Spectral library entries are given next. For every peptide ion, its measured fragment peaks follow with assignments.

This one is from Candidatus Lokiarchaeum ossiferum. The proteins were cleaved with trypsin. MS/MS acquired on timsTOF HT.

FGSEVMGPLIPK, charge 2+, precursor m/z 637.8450
> MZ 217.079 | rel 0.08
> MZ 244.164 | rel 0.47 | assignment y2
> MZ 274.102 | rel 0.07 | assignment int. GSE
> MZ 292.126 | rel 0.16 | assignment b3
> MZ 345.177 | rel 0.07
> MZ 373.169 | rel 0.15 | assignment int. GSEV
> MZ 381.250 | rel 0.09 | assignment int. GPLI
> MZ 393.182 | rel 0.08
> MZ 403.161 | rel 0.19 | assignment b4-18
> MZ 421.173 | rel 0.34 | assignment b4
> MZ 454.230 | rel 0.07
> MZ 486.921 | rel 0.09
> MZ 492.249 | rel 0.35
> MZ 512.284 | rel 0.30
> MZ 566.327 | rel 0.07
> MZ 567.380 | rel 0.12 | assignment y5
> MZ 582.763 | rel 0.07
> MZ 611.364 | rel 0.09
> MZ 619.827 | rel 0.10
> MZ 624.407 | rel 0.60 | assignment y6
> MZ 628.838 | rel 0.18 | assignment prec-18^2
> MZ 651.273 | rel 0.13 | assignment b6
> MZ 680.290 | rel 0.07
> MZ 690.294 | rel 0.09 | assignment b7-18
> MZ 708.786 | rel 0.08
> MZ 709.301 | rel 0.07
> MZ 713.911 | rel 0.08
> MZ 746.082 | rel 0.09
> MZ 748.349 | rel 0.09
> MZ 755.448 | rel 1.00 | assignment y7
> MZ 757.439 | rel 0.10
> MZ 805.351 | rel 0.10 | assignment b8
> MZ 854.519 | rel 0.83 | assignment y8
> MZ 900.483 | rel 0.09
> MZ 983.562 | rel 0.08 | assignment y9
> MZ 984.567 | rel 0.11
> MZ 1031.525 | rel 0.13 | assignment b10
> MZ 1070.591 | rel 0.16 | assignment y10
> MZ 1127.611 | rel 0.12 | assignment y11
> MZ 1127.626 | rel 0.12
Confidence: 99%

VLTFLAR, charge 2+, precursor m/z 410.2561
> MZ 221.123 | rel 0.03
> MZ 246.147 | rel 0.02
> MZ 253.657 | rel 0.02 | assignment y4^2
> MZ 268.192 | rel 0.02
> MZ 278.632 | rel 0.02
> MZ 314.205 | rel 0.01 | assignment b3
> MZ 315.208 | rel 0.02
> MZ 318.177 | rel 0.03
> MZ 329.701 | rel 0.02
> MZ 336.698 | rel 0.02
> MZ 342.213 | rel 0.02 | assignment y3-17
> MZ 348.565 | rel 0.02
> MZ 358.708 | rel 0.02
> MZ 359.238 | rel 0.10 | assignment y3
> MZ 388.206 | rel 0.02
> MZ 395.721 | rel 0.04
> MZ 401.261 | rel 0.02
> MZ 433.233 | rel 0.02
> MZ 453.224 | rel 0.03
> MZ 490.763 | rel 0.02
> MZ 506.306 | rel 0.24 | assignment y4
> MZ 508.266 | rel 0.02
> MZ 509.308 | rel 0.01
> MZ 516.296 | rel 0.02
> MZ 518.316 | rel 0.02
> MZ 559.811 | rel 0.02
> MZ 563.332 | rel 0.04
> MZ 571.380 | rel 0.02
> MZ 573.303 | rel 0.02
> MZ 575.335 | rel 0.14
> MZ 607.355 | rel 1.00 | assignment y5
> MZ 608.607 | rel 0.01
> MZ 616.332 | rel 0.02
> MZ 617.340 | rel 0.06
> MZ 657.370 | rel 0.01
> MZ 672.390 | rel 0.03
> MZ 702.428 | rel 0.03 | assignment y6-18
> MZ 702.452 | rel 0.02
> MZ 703.429 | rel 0.04
> MZ 720.441 | rel 0.28 | assignment y6
Confidence: 90%